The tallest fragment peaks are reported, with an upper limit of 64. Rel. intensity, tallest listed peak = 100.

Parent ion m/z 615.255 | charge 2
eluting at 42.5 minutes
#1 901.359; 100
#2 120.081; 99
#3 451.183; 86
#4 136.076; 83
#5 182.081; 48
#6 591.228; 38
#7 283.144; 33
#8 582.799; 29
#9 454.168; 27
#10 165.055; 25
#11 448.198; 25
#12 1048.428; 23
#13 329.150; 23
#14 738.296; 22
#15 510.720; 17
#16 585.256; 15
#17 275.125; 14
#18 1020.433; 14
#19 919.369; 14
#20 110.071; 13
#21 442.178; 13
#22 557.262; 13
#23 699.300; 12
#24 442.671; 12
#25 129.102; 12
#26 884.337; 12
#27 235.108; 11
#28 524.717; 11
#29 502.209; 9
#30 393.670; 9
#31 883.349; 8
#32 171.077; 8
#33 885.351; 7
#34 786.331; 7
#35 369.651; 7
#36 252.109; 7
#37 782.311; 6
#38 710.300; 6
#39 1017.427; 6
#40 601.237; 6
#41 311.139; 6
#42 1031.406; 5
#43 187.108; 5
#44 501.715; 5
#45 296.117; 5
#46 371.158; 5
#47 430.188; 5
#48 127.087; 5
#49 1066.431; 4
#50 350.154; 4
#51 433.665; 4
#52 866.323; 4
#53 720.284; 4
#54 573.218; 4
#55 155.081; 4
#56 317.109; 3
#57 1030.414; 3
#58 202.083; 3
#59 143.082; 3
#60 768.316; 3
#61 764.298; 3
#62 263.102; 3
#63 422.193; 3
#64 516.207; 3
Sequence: YFHHNSDFY - very strong, 99%
PTMs: none
Bond coverage: 8 of 8
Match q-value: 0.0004
Protein: Low affinity immunoglobulin gamma Fc region receptor III-A (FCGR3A, P08637)
Residues: 150-158
Organism: Homo sapiens
Observed mass: 1228.495 Da
Residues whose order the peaks leave open: none
Annotation: 901.36 b7, 120.08 imm F, 451.18 b7++, 136.08 imm Y, 182.08 y1, 283.14 a2, 454.17 int(HNSD), 448.20 b3, 1048.43 b8, 329.15 y2, 585.26 b4, 275.13 int(HH), 1020.43 a8, 919.37 y7, 110.07 imm H, 442.18 b7-H2O++, 557.26 a4, 699.30 b5, 442.67 b7-NH3++, 884.34 b7-NH3, 235.11 int(DF-CO), 524.72 b8++, 393.67 b6++, 883.35 b7-H2O, 786.33 b6, 252.11 int(HN), 782.31 y6, 311.14 b2, 1031.41 b8-NH3, 430.19 b3-H2O, 1066.43 y8, 350.15 b5++, 317.11 int(NSD), 1030.41 b8-H2O, 202.08 int(NS), 768.32 b6-H2O, 764.30 y6-H2O, 263.10 int(DF), 422.19 int(FHH), 516.21 b8-NH3++

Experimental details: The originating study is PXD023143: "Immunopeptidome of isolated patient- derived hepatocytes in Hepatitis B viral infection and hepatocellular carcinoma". Sample source (organism): Homo sapiens. Experimental condition: extract: HLA-I bound peptides (immunoprecipitation). These are peptides measured without any protease digest. Setup: Orbitrap Fusion Lumos, HCD.